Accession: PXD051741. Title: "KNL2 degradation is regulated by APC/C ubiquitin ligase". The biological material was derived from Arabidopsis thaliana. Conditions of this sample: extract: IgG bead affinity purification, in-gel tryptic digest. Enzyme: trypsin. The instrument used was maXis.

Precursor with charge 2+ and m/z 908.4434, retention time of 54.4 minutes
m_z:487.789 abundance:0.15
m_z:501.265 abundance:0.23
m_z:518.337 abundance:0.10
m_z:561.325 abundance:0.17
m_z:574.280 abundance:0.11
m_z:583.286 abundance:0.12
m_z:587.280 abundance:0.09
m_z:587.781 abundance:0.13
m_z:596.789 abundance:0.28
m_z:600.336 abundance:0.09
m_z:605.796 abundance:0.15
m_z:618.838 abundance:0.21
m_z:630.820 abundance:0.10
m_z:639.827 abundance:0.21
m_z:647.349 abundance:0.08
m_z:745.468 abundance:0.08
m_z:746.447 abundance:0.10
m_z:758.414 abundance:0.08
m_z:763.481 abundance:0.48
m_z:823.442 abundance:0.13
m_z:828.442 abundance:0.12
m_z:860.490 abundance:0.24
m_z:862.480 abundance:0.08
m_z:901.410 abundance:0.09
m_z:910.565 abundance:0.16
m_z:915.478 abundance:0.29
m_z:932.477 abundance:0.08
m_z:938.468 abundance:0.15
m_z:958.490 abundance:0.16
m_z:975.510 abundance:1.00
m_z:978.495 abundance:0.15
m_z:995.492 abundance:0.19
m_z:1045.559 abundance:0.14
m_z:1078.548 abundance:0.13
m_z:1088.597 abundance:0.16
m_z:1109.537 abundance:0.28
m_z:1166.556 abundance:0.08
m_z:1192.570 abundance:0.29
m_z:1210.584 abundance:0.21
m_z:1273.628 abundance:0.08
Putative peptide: VDESLEDLSLDVPDAAK [90%]
Modified residues: none | Chemical formula: C77H126N18O32 | Calculated monoisotopic mass: 1814.8786 Da | Matched intensity: 11% | Bonds covered: 4 of 16 | Precursor neutral mass: 1814.872 Da
Fragment ions: y5 501.265 | y6 600.336 | y8 828.442 | b8 901.410 | y9 915.478